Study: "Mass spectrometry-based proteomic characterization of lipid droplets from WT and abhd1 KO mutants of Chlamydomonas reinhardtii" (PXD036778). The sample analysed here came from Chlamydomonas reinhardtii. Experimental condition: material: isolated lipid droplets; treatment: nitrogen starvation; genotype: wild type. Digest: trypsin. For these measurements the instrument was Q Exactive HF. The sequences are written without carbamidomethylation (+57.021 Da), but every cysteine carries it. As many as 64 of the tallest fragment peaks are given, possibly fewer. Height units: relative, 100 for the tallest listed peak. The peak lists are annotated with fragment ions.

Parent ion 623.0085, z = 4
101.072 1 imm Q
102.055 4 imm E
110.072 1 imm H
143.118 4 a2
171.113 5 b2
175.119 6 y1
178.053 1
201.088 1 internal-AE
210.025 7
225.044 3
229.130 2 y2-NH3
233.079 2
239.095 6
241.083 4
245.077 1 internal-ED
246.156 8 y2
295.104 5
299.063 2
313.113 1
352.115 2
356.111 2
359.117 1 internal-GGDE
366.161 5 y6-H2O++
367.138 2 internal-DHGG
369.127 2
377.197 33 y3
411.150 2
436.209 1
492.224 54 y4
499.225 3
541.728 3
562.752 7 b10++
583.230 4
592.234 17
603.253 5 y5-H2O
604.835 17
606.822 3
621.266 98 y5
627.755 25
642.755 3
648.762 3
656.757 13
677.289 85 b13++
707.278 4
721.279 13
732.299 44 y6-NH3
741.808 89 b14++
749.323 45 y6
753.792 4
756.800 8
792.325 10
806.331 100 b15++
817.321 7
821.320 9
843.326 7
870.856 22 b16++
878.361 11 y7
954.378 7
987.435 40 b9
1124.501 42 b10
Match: VAESAEREDHGGDEEEQEDMAR
Confidence: 0.99
Runners-up: none close
Monoisotopic mass: 2488.0045 Da
Mass error: +0.2 ppm
Matched intensity: 78%
Protein: SAM domain-containing protein (CHLRE_10g419950v5, A0A2K3D937)
Order not fixed by the main ion series: V1-A2, E3-D9, G11-D13